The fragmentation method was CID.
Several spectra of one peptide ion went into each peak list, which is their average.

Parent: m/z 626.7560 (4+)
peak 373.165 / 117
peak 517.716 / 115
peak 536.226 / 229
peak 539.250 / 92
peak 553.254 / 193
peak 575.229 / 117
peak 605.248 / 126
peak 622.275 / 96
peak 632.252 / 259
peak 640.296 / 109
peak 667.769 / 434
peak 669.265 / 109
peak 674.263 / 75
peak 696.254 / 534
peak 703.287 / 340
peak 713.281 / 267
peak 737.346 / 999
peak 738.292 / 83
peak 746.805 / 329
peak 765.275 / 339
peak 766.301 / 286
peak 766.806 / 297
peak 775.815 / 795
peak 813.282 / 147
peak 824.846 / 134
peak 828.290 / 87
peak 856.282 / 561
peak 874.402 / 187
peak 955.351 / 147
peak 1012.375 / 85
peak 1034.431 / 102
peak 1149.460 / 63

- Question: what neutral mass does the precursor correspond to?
  2502.995 Da, calculated as (m/z − 1.00728) × 4.

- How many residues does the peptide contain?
  Residues: 21.

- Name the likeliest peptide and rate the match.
  KDEYC[Carbamidomethyl]C[Carbamidomethyl]VGSAANN[Deamidated]C[Carbamidomethyl]HPTNYSR (good)

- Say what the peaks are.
  m/z 737.346: y6
m/z 856.282: b6
m/z 696.254: b5
m/z 667.769: y11++
m/z 703.287: y12++
m/z 746.805: y13++
m/z 766.806: y14-NH3++
m/z 766.301: y14-H2O++
m/z 632.252: y10++
m/z 536.226: b4
m/z 874.402: y7
m/z 955.351: b7
m/z 824.846: y15++
m/z 575.229: y9++
m/z 373.165: b3
m/z 517.716: y8++
m/z 640.296: y5
m/z 1034.431: y8
m/z 539.250: y4
m/z 828.290: a6
m/z 1012.375: b8
m/z 738.292: y13-NH3++
m/z 1149.460: y9

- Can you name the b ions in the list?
  b3, b4, b5, b6, b7 and b8.

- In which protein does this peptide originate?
  Alpha-amylase/trypsin inhibitor (P13867), residues 151 to 171.

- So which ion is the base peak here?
  Assignment for m/z 737.346: y6, i.e. the last 6 residues (PTNYSR), charge 1+.

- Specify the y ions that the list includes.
  y4, y5, y6, y7, y8, y9, y10, y11, y12, y13 and y15.